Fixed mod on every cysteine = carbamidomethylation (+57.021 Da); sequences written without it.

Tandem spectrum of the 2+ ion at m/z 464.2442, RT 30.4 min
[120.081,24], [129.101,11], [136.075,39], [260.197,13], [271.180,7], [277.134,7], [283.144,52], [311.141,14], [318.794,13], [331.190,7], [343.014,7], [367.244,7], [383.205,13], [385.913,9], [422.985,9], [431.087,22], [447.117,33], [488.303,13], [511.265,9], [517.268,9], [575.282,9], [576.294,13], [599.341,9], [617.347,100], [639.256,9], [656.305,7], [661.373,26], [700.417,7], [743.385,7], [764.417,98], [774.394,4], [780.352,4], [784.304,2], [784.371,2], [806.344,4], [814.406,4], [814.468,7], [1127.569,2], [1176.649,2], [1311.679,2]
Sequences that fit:
* YFEVELK - 0.98
Order not shown by the fragments: V4-E5, L6-K7
What each peak is:
- 260.197: y2
- 488.303: y4
- 617.347: y5
- 764.417: y6
- 311.141: b2
- 129.101: y1-H2O
- 599.341: y5-H2O
- 283.144: a2
- 120.081: F immonium
- 136.075: Y immonium

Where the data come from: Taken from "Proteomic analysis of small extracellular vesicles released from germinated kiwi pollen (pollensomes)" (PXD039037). The biological material was derived from Actinidia chinensis. Extracellular vesicles (pollensomes) were isolated from the medium of kiwi pollen germinated in vitro and profiled by proteomics. The aim was to characterise the vesicle proteome and its markers such as ALIX homolog. Experimental condition: material: extracellular vesicles from pollen; treatment: germinated pollen; medium: germination medium (10% sucrose, boric acid, calcium nitrate). Digestion was done with trypsin. The instrument used was TripleTOF 6600.